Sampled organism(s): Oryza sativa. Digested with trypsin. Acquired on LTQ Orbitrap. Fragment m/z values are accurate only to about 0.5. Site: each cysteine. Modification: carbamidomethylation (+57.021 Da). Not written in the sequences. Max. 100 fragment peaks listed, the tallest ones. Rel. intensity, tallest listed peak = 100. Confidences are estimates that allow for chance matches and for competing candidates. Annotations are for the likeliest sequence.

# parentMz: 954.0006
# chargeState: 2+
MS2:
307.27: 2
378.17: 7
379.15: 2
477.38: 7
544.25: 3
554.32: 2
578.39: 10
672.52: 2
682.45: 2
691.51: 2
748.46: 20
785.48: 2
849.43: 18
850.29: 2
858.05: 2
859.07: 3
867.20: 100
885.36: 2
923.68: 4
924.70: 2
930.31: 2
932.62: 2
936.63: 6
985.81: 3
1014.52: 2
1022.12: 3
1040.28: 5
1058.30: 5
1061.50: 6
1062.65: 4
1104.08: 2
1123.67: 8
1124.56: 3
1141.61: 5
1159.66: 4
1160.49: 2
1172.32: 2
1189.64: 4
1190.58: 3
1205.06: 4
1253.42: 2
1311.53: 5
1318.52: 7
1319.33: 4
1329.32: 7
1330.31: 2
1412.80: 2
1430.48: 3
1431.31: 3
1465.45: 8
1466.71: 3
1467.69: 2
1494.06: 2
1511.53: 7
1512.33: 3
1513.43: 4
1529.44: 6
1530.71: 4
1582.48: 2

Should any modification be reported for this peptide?
Nope.

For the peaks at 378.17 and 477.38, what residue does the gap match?
The step is 99.21; valine (V) has residue mass 99.07 and matches it.

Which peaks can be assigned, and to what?
y2 307.27, y3 378.17, y4 477.38, y5 578.39, y6 691.51, y7 748.46, y8 849.43, y10 1061.50, y11 1189.64, y13 1465.45, y16(2+) 867.20, b11 1159.66, b11-18 1141.61, b13-18 1311.53, b14-18 1412.80, y3 isotope 379.15, y8 isotope 850.29, y10 isotope 1062.65, b11 isotope 1160.49, y11 isotope 1190.58

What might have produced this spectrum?
* SSPGLFEQIVTGLTVACK [secure]

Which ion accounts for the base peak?
m/z 867.20 is y16(2+): the last 16 residues (PGLFEQIVTGLTVACK), charge 2+.

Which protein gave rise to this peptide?
HEAT repeat, putative (Q53K35), residues 959 to 976 (other genes whose proteins hold it: 2).